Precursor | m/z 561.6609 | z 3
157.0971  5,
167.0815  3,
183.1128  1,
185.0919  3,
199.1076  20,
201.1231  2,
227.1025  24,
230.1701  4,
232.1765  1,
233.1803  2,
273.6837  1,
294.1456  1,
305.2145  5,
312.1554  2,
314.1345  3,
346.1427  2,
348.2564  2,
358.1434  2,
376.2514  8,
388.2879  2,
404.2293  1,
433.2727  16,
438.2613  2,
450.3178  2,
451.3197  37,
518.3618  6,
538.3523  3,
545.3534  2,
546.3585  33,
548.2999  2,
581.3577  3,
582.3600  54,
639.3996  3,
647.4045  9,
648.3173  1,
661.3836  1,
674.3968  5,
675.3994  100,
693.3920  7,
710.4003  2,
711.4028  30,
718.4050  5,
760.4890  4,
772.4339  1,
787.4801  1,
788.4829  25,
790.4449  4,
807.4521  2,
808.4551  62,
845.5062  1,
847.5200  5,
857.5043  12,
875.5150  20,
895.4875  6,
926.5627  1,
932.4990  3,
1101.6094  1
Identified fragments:
451.3197: y1
582.3600: y2
711.4028: y3
808.4551: y4
895.4875: y5
376.2514: b1
433.2727: b2
546.3585: b3
675.3994: b4
788.4829: b5
875.5150: b6
1101.6094: b8
693.3920: y3-H2O
790.4449: y4-H2O
857.5043: b6-H2O
348.2564: a1
518.3618: a3
647.4045: a4
760.4890: a5
847.5200: a6
157.0971: int SP-CO
167.0815: int SP-H2O
183.1128: int LS-H2O
185.0919: int SP
199.1076: int PE-CO
201.1231: int LS
227.1025: int PE
314.1345: int SPE
358.1434: int PEM
305.2145: cleaved tag
Possible peptides:
- [TMTpro]-AGLELSPEMK[TMTpro], confident
Elemental formula: C62[13C]14H129N13[15N]4O22S
Explained intensity: 90%
Bonds covered: 9 of 9
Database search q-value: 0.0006
Taxon: Rattus norvegicus
Observed mass: 1681.961 Da

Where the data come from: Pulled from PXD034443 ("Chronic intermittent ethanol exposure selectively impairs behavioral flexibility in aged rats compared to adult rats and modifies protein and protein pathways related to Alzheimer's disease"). The sample derives from Rattus norvegicus. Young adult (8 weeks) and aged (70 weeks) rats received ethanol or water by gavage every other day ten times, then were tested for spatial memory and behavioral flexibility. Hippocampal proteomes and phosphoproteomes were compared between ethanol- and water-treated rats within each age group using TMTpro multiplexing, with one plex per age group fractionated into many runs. Experimental condition: material: hippocampus; time: aged (70 weeks old at start); tmt mix: ethanol gavage and water gavage rats; fraction: 2. Digest: trypsin. Note that the instrument was Q Exactive HF.